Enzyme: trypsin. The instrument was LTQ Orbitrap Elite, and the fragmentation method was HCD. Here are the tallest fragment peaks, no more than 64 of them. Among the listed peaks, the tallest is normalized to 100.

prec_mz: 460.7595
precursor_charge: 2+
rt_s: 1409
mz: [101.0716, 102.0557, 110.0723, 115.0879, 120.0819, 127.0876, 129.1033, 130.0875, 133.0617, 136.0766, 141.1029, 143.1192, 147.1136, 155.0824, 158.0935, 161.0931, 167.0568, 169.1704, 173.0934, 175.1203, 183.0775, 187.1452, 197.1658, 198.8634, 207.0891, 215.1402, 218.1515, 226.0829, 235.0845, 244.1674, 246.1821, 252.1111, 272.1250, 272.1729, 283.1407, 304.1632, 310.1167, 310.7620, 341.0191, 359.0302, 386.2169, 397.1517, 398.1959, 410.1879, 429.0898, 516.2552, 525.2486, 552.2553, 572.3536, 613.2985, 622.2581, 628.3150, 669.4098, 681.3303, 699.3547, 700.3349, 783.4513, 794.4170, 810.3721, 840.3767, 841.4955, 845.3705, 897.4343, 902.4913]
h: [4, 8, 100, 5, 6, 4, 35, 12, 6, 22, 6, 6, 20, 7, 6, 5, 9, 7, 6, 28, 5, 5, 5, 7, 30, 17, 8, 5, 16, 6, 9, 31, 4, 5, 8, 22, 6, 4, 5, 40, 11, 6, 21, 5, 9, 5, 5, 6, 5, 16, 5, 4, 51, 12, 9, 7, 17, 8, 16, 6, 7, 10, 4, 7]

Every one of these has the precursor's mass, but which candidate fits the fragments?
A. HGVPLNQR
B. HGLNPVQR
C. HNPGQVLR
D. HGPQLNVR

C
Number of matched b and y ions: 2 for A, 2 for B, 5 for C and 2 for D.

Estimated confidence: 0.95
Fragment matches: 101.0716 imm. Q | 110.0723 imm. H | 158.0935 y1-NH3 | 175.1203 y1 | 235.0845 b2-NH3 | 252.1111 b2 | 283.1407 int(PGQ) | 572.3536 y5 | 669.4098 y6 | 783.4513 y7